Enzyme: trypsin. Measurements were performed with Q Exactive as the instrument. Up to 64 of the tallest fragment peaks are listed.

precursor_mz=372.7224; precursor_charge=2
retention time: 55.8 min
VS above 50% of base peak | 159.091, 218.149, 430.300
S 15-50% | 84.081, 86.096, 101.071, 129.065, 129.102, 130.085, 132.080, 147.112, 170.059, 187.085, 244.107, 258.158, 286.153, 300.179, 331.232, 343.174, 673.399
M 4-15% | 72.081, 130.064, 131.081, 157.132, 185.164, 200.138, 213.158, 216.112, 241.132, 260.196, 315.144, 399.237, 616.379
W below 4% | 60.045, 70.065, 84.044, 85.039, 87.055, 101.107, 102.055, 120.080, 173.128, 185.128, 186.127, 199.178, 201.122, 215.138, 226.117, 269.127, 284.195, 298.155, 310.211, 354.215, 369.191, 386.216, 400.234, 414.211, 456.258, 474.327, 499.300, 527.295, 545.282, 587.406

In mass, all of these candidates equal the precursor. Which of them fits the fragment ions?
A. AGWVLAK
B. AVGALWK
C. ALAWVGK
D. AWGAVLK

Option: A; peptide: AGWVLAK.

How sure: 0.99
Ion assignments: 147.112 is y1+, 218.149 is y2+, 331.232 is y3+, 430.300 is y4+, 616.379 is y5+, 673.399 is y6+, 129.065 is b2+, 315.144 is b3+, 414.211 is b4+, 527.295 is b5+, 129.102 is y1-H2O+, 130.085 is y1-NH3+, 200.138 is y2-H2O+, 201.122 is y2-NH3+, 300.179 is y5-NH3++, 101.071 is a2+, 386.216 is a4+, 499.300 is a5+, 157.132 is int. LA-CO, 185.128 is int. LA, 185.164 is int. VL-CO, 213.158 is int. VL, 216.112 is int. GW-CO, 244.107 is int. GW, 258.158 is int. WV-CO, 284.195 is int. VLA, 286.153 is int. WV, 343.174 is int. GWV, 399.237 is int. WVL, 456.258 is int. GWVL, 72.081 is imm(V), 84.081 is imm(K-NH3), 86.096 is imm(L/I), 101.107 is imm(K), 159.091 is imm(W)